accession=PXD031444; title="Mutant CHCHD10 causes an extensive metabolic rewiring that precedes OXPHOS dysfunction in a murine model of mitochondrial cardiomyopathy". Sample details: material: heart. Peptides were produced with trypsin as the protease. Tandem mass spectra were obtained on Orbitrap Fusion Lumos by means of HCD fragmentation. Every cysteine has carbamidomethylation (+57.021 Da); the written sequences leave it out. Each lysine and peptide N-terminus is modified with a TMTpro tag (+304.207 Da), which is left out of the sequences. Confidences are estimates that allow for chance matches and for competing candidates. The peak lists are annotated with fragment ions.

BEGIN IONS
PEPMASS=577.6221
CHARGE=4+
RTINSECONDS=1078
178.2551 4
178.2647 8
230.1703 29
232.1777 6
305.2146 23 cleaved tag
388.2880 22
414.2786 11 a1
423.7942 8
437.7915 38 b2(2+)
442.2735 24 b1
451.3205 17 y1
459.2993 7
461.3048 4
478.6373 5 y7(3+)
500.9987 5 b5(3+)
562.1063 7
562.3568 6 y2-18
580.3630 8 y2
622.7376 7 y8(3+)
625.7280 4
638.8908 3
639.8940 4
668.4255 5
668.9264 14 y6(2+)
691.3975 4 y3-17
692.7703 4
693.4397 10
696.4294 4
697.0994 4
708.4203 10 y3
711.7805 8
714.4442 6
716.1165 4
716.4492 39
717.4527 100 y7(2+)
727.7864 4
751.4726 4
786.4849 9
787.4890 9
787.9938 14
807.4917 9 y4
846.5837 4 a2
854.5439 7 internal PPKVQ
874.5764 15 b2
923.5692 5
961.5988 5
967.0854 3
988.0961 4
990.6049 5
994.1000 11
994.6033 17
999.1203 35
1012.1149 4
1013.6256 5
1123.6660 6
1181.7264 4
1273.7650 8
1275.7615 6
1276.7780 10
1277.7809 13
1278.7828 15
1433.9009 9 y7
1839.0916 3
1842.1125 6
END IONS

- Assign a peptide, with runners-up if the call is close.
  HKPPKVQEK
Reliability: confident
Alternatives: none close

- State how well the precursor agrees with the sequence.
  We calculate m/z 577.6218, so the error is +0.5 ppm.

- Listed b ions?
  b1, b2 and b5.